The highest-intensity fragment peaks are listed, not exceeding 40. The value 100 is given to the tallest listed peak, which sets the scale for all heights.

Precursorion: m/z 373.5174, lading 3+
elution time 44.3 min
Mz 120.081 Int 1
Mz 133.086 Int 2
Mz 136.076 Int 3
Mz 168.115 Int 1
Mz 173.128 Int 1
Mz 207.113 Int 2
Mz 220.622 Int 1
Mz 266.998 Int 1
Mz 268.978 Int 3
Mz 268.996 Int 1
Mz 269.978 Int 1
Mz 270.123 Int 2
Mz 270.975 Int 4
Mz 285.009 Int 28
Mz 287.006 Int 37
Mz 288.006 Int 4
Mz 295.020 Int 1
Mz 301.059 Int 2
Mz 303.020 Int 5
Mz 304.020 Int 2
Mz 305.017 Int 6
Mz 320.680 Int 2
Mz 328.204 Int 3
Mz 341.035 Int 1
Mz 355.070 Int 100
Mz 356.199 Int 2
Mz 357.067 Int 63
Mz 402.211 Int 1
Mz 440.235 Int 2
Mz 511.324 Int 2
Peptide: EWYSLHQR
Estimated probability: 90%
PTMs: none
Calculated mass: 1117.5305 Da
Mass error: -0.1 ppm
Cleavages seen: 3 of 7
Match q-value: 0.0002
Species: Phaffia rhodozyma
Measured neutral mass: 1117.530 Da
Marked peaks: 136.076: immonium Y, 320.680: y5++, 440.235: y3, 402.211: y6++, 220.622: y3++

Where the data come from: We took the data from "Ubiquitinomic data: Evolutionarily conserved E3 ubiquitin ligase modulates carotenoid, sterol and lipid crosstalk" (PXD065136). Biological source: Phaffia rhodozyma. Recorded for this sample: strain: CBS 6938; material: cells; time: 12 h culture; extract: K-ε-GG ubiquitin remnant peptide enrichment. Cleaved with trypsin. The fragmentation method was HCD, and the measurements were made on Q Exactive HF-X.